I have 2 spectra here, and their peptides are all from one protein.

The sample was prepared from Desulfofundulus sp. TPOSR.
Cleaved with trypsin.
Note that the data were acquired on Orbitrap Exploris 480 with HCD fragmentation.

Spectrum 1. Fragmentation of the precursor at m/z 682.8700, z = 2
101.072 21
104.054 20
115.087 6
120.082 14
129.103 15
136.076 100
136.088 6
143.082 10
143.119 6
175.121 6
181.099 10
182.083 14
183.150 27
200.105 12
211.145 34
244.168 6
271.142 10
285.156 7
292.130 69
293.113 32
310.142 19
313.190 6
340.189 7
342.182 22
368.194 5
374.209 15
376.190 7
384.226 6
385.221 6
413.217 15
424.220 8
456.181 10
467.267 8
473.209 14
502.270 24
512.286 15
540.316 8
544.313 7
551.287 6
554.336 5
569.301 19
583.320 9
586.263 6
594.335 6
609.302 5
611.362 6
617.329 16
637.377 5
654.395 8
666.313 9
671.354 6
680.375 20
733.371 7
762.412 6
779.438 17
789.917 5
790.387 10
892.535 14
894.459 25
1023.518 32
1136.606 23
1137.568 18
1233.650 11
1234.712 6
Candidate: AAAQAVGLPLYQY
How sure: 98%
Lower-ranked matches: none found
Peak assignments: 101.072 [immonium Q]; 115.087 [a(2)]; 136.076 [immonium Y]; 143.082 [b(2)]; 182.083 [y(1)]; 271.142 [int(AAQ)]; 292.130 [y(2)-H2O]; 293.113 [y(2)-NH3]; 310.142 [y(2)]; 342.182 [b(4)]; 374.209 [int(PLY)]; 385.221 [a(5)]; 413.217 [b(5)]; 456.181 [y(3)-NH3]; 473.209 [y(3)]; 502.270 [int(PLYQ)]; 512.286 [b(6)]; 551.287 [b(7)-H2O]; 569.301 [b(7)]; 666.313 [y(5)-NH3]; 762.412 [b(9)-NH3]; 779.438 [b(9)]; 892.535 [b(10)]

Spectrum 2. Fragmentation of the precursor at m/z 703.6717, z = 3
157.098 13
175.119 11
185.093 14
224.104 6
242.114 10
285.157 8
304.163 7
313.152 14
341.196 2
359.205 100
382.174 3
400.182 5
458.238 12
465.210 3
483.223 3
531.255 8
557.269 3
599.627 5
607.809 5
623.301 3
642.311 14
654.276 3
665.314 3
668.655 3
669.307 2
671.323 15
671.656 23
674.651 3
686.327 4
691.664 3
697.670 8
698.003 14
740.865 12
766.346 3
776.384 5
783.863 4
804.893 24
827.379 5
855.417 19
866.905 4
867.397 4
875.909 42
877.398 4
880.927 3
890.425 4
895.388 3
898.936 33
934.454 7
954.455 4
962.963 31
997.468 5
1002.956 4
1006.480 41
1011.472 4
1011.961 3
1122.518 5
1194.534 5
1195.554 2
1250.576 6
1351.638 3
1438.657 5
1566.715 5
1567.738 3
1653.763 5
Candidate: PSGASTGAHEAVELRDGDPSR
How sure: 99%
Lower-ranked matches: none found
Peak assignments: 157.098 [a(2)]; 175.119 [y(1)]; 185.093 [b(2)]; 224.104 [b(3)-H2O]; 242.114 [b(3)]; 285.157 [a(4)]; 313.152 [b(4)]; 341.196 [y(3)-H2O]; 359.205 [y(3)]; 382.174 [b(5)-H2O]; 400.182 [b(5)]; 458.238 [y(8)++]; 483.223 [b(6)-H2O]; 531.255 [y(5)]; 607.809 [y(11)++]; 623.301 [y(18)+++]; 642.311 [y(19)+++]; 671.323 [y(20)+++]; 671.656 [y(20)+++ 13C]; 697.670 [precursor-H2O+++]; 698.003 [precursor-NH3+++]; 740.865 [y(13)++]; 766.346 [b(9)]; 776.384 [y(14)++]; 804.893 [y(15)++]; 855.417 [y(16)++]; 866.905 [b(18)-H2O++]; 867.397 [b(18)-NH3++]; 875.909 [b(18)++]; 890.425 [y(17)-NH3++]; 895.388 [b(10)]; 898.936 [y(17)++]; 934.454 [y(18)++]; 954.455 [y(19)-NH3++]; 962.963 [y(19)++]; 997.468 [y(20)-H2O++]; 1006.480 [y(20)++]; 1194.534 [b(13)]

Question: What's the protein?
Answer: Enolase (eno, A0A1M6C4K1, Desulfofundulus thermosubterraneus).

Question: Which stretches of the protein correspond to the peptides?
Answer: PSGASTGAHEAVELRDGDPSR (39-59), AAAQAVGLPLYQY (122-134).

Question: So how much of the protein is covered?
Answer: The sequence coverage is 34 of 433 residues, equal to 8%.